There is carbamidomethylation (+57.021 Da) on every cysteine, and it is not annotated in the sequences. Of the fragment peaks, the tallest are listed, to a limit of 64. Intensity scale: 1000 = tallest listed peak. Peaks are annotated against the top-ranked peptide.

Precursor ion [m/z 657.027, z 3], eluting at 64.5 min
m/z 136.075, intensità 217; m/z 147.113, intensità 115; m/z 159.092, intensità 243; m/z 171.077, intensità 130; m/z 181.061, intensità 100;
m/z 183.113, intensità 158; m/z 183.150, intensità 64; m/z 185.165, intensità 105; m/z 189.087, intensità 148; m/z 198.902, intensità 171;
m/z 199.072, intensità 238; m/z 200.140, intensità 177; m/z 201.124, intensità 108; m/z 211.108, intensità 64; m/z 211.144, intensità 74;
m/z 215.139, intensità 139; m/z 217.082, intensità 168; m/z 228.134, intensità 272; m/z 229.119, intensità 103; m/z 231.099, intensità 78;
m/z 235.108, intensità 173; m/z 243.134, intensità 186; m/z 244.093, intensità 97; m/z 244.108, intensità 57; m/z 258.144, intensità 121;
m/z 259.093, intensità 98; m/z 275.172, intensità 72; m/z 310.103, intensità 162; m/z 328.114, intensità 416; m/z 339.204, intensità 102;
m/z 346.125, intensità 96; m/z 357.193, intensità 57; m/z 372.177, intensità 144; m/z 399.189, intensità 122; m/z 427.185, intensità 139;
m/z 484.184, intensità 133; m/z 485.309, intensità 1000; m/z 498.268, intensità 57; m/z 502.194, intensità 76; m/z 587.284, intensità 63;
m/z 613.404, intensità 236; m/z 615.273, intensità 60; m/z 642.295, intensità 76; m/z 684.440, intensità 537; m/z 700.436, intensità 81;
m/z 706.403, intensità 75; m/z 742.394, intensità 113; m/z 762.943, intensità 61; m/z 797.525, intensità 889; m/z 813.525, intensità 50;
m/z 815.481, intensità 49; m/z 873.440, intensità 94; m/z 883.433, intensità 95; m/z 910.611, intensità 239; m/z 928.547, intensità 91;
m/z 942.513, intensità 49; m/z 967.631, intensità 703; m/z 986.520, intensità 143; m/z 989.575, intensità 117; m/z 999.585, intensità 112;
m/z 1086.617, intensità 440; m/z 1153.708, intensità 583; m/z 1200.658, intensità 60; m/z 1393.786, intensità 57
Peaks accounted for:
147.113 → y1
275.172 → y2
485.309 → y4
613.404 → y5
684.440 → y6
797.525 → y7
910.611 → y8
967.631 → y9
1153.708 → y10
706.403 → y12²⁺
762.943 → y13²⁺
217.082 → b2
346.125 → b3
258.144 → y2-NH3
1393.786 → y12-H2O
199.072 → b2-H2O
328.114 → b3-H2O
427.185 → b4-H2O
189.087 → a2
183.150 → internal PL-CO
200.140 → internal AK
201.124 → internal EV-CO
211.108 → internal EV-H2O
211.144 → internal PL
215.139 → internal LE-CO
229.119 → internal EV
231.099 → internal EE-CO
243.134 → internal LE
244.108 → internal WG
259.093 → internal EE
339.204 → internal PLQ
357.193 → internal WGI
372.177 → internal LEE
502.194 → internal EEWG
159.092 → immonium W
Top candidate: ESEVLEEWGIIAKPLQK, 0.99
Monoisotopic mass: 1968.0568 Da; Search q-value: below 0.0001; Precursor neutral mass: 1968.059 Da

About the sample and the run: Sample details: organism: Treponema phagedenis; material: cell pellet. The peptides come from proteins digested with trypsin. The spectra were recorded on Q Exactive.